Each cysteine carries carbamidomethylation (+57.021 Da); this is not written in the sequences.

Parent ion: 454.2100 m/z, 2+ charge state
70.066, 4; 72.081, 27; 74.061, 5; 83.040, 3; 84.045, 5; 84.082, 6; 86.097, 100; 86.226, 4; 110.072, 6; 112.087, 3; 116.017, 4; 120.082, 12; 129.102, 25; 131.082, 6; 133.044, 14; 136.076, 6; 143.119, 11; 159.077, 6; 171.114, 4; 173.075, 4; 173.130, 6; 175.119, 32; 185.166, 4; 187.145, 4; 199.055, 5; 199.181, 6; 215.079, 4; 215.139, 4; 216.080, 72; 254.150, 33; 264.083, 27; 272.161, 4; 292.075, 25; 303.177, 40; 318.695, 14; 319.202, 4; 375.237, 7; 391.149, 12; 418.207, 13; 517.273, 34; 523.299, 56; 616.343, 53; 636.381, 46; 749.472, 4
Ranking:
- CMVVDGAR 99%
PTMs: only the fixed ones
Chemical formula: C35H62N12O12S2
Intensity explained: 37%
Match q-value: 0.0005
From protein: 2,3,4,5-tetrahydropyridine-2-carboxylate N-succinyltransferase (dapD, Q0RCS7)
Residues: 187-194
Species: Frankia alni
Measured neutral mass: 906.405 Da
Order not fixed by the main ion series: C1-M2, G6-A7
Fragment annotation: 72.08 imm V, 112.09 imm R-NH3, 133.04 a1, 175.12 y1, 264.08 a2, 292.08 b2, 303.18 y3, 391.15 b3, 418.21 y4, 517.27 y5, 616.34 y6

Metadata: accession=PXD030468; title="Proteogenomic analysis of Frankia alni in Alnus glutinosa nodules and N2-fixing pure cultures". The specimen is from Frankia alni. Sample conditions: strain: ACN14a. Enzymatic digestion was performed using trypsin. Instrument used: Q Exactive HF.